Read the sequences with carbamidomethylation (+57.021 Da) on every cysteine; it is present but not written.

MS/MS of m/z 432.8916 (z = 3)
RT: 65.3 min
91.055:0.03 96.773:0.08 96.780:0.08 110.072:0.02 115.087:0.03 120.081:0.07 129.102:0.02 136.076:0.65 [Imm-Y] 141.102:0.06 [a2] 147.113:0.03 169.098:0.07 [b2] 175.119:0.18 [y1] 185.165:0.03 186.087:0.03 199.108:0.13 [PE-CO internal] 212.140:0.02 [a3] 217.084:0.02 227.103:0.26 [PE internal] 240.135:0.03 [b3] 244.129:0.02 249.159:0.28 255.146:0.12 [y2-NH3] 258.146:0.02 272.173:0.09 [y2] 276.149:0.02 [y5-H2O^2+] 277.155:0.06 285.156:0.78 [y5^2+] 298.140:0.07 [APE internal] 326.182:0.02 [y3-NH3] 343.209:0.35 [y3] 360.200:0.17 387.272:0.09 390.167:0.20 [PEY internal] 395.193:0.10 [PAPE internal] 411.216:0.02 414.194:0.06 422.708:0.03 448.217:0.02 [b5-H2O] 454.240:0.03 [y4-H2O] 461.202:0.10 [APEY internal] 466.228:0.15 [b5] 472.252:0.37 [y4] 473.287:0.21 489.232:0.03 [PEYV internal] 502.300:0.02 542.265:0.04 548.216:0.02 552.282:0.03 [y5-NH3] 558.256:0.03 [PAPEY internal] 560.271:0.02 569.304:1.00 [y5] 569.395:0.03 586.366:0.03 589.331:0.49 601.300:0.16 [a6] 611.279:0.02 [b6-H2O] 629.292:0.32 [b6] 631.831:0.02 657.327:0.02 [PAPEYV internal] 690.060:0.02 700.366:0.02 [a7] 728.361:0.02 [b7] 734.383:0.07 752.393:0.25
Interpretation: APAPEYVPEAPR - 99%
Modified residues: none; Formula: C59H89N15O18; Calculated mass: 1295.6510 Da; Cleavages seen: 9 of 11; Protein: Ribonuclease E (rne, P21513); Protein's organism: Escherichia coli; Order taken from the database: A1-P2, P4-E5
Likely interfering peptide: IYSDVLR (2+, m/z 433.24): 277.155 b2; 387.272 y3; 502.300 y4; 589.331 y5; 752.393 y6

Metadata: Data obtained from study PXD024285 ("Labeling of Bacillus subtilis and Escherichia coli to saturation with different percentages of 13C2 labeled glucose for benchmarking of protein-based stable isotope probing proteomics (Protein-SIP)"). The study's record names Escherichia coli and Bacillus subtilis subsp. subtilis 6051-HGW. Sample conditions: strain: K12; material: cells; medium: M9 minimal medium with glucose; treatment: glucose-2-13C labeling; dose: 0% 13C2 glucose (natural abundance). Cleaved with trypsin. The mass spectrometer used was Q Exactive Plus, with HCD as the fragmentation method.